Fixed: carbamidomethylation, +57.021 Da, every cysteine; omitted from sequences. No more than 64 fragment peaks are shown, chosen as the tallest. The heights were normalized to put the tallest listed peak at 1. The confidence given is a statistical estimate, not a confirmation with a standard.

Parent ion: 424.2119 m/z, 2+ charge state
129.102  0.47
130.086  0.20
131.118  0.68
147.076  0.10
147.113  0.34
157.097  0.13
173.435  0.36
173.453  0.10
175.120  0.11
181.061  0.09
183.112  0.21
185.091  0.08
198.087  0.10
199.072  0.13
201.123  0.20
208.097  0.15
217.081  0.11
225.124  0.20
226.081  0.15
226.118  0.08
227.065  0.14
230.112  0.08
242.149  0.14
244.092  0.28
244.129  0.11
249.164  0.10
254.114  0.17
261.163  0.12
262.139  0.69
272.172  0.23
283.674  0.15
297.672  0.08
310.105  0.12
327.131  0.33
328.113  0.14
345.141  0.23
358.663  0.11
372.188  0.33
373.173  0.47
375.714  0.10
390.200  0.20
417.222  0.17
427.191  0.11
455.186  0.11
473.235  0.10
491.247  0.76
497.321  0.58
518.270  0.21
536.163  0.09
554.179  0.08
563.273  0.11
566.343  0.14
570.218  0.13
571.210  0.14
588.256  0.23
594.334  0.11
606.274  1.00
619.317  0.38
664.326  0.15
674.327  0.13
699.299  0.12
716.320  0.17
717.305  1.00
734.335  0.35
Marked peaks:
- y1, 147.113
- y2, 262.139
- y3, 390.200
- y4, 491.247
- y5, 606.274
- y6, 734.335
- b2, 242.149
- y1-H2O, 129.102
- y1-NH3, 130.086
- y2-H2O, 244.129
- y3-H2O, 372.188
- y3-NH3, 373.173
- y4-H2O, 473.235
- y6-H2O, 716.320
- y6-NH3, 717.305
- y6-H2O^2, 358.663
- b2-NH3, 225.124
- int DT-H2O, 199.072
- int DT, 217.081
- int TQ, 230.112
- int QD, 244.092
- int QDT-H2O, 327.131
- int QDT, 345.141
Call: LQDTQDK
Posterior probability: 99%
Other contenders: none close
Modifications: none
Chemical formula: C34H58N10O15
Precursor error: +1.1 ppm
Matched intensity: 53%
Bonds covered: 6 of 6
Organism: Mus musculus
Precursor neutral mass: 846.409 Da
Order not shown by the fragments: none

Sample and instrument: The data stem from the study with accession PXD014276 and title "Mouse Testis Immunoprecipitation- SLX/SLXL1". The biological material was derived from Mus musculus. Testis lysate IP with SLX/SLXL1 antibody on protein A Dynabeads, on-bead trypsin digestion, C18 desalting, nano LC (C18 50 cm, 180 min gradient), Orbitrap Fusion, data-dependent CID. Recorded for this sample: material: testis lysate; treatment: SLX/SLXL1 antibody immunoprecipitation. The peptides come from proteins digested with trypsin. Fragmentation was carried out by HCD.